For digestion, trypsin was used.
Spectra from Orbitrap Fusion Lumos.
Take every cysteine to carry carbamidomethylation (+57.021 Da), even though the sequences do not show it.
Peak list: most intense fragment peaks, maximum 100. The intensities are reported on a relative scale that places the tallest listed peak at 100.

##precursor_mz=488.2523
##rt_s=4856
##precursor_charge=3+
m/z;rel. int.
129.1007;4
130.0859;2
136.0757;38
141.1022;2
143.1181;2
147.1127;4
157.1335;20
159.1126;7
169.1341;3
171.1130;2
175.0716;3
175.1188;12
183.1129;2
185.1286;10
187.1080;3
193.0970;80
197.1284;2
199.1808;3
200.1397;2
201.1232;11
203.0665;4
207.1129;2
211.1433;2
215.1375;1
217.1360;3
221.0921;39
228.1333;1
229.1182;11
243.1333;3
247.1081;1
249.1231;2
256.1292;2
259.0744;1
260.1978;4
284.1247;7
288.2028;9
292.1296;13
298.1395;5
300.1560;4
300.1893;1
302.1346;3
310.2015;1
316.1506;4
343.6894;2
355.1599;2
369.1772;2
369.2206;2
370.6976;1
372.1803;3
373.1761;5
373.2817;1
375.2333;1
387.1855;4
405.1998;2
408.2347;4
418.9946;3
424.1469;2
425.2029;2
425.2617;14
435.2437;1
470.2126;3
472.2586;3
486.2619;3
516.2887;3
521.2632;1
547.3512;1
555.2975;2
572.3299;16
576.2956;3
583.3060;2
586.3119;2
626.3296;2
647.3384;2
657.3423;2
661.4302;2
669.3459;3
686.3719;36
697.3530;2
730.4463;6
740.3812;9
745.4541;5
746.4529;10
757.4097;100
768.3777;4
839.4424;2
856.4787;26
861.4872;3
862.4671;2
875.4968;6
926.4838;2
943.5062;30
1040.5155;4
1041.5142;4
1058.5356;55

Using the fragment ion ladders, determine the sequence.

A neutral mass of 1461.735 Da follows from the precursor at m/z 488.2523 with charge 3+.

y ladder (C-terminus first), start = water + proton (19.018):
y1 175.1188: +156.1010 = R
y2 288.2028: +113.0840 = L/I
y3 425.2617: +137.0589 = H
y4 572.3299: +147.0682 = F
y5 686.3719: +114.0420 = N
y6 757.4097: +71.0378 = A
y7 856.4787: +99.0690 = V
y8 943.5062: +87.0275 = S
y9 1058.5356: +115.0294 = D
Taking the last y ion from MH+ leaves 404.21 = an unresolved gap

b fragments, read from the N-terminus, starting with one proton (1.007):
b2 221.0921: +220.0848 = tentatively G + Y, order unknown
b3 292.1296: +71.0375 = A

Given the precursor mass, the b ion at 292.1296 and the y ion at 1058.5356 break bonds that are 113.08 apart: L/I

So far the sequence reads [gap 220.0848]ALDSVANFHLR, with masses in place of the unread parts. L = Leu or Ile.

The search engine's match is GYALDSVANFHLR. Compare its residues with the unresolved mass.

Gap 220.0848 -> GY (220.085)
The whole peptide comes to 1461.736 Da, against 1461.735 measured.

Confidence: 0.99
Fragment matches: 136.0757 [immonium Y]; 143.1181 [internal-VA-CO]; 157.1335 [internal-AL-CO]; 159.1126 [internal-SV-CO]; 171.1130 [internal-VA]; 175.0716 [internal-DS-CO]; 175.1188 [y1]; 185.1286 [internal-AL]; 187.1080 [internal-SV]; 193.0970 [a2]; 201.1232 [internal-LD-CO]; 203.0665 [internal-DS]; 221.0921 [b2]; 229.1182 [internal-LD]; 284.1247 [internal-DSV-H2O]; 288.2028 [y2]; 292.1296 [b3]; 298.1395 [internal-LDS-H2O]; 300.1560 [internal-ALD]; 302.1346 [internal-DSV]; 316.1506 [internal-LDS]; 343.6894 [y5^2]; 370.6976 [y6-NH3^2]; 387.1855 [internal-ALDS]; 408.2347 [y3-NH3]; 425.2617 [y3]; 470.2126 [internal-ANFH]; 472.2586 [y8^2]; 521.2632 [y9-NH3^2]; 555.2975 [y4-NH3]; 572.3299 [y4]; 586.3119 [y10^2]; 669.3459 [y5-NH3]; 686.3719 [y5]; 740.3812 [y6-NH3]; 757.4097 [y6]; 856.4787 [y7]; 926.4838 [y8-NH3]; 943.5062 [y8]; 1041.5142 [y9-NH3]; 1058.5356 [y9]